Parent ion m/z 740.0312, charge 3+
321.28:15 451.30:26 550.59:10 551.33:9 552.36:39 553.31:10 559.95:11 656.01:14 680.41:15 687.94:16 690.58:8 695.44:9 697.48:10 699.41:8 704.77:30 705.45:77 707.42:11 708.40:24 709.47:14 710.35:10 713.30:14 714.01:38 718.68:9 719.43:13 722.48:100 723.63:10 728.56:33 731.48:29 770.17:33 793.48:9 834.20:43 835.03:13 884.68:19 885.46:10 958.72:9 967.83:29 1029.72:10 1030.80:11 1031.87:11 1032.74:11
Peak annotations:
y1+: 451.30
y2+: 552.36
y2+ iso1: 553.31
y7++: 559.95
b11++: 656.01
y3+: 680.41
b12++: 713.30
b13++: 770.17
y4+: 793.48
b14++: 834.20
b15++: 884.68
y14++: 967.83
Hits:
- FHMDSETHDPIDLQTK[TMTpro] | 0.90
Precursor error: +0.9 ppm | Matched intensity: 32% | Cleavages seen: 7 of 15 | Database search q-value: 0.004 | Source protein: Exosome complex exonuclease RRP44 (DIS3, Q9Y2L1) | Protein positions: 639-654 | Protein's organism: Homo sapiens | Measured neutral mass: 2217.072 Da | Residues whose order the peaks leave open: F1-H2, M3-D9, P10-I11

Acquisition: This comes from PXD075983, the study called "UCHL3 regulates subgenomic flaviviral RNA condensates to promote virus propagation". The sample originates from Homo sapiens. Recorded for this sample: strain: HEK293; material: streptavidin pulldown of cell lysate; extract: biotinylated proteins (BASU proximity labelling, streptavidin enrichment); mixed conditions: ZIKV sfRNA-BoxB or control RNA motif, Zika virus or mock infection. Protease: trypsin. Spectra from Q Exactive HF, fragmentation method CID. MS2 resolution: low (0.5 m/z tolerance).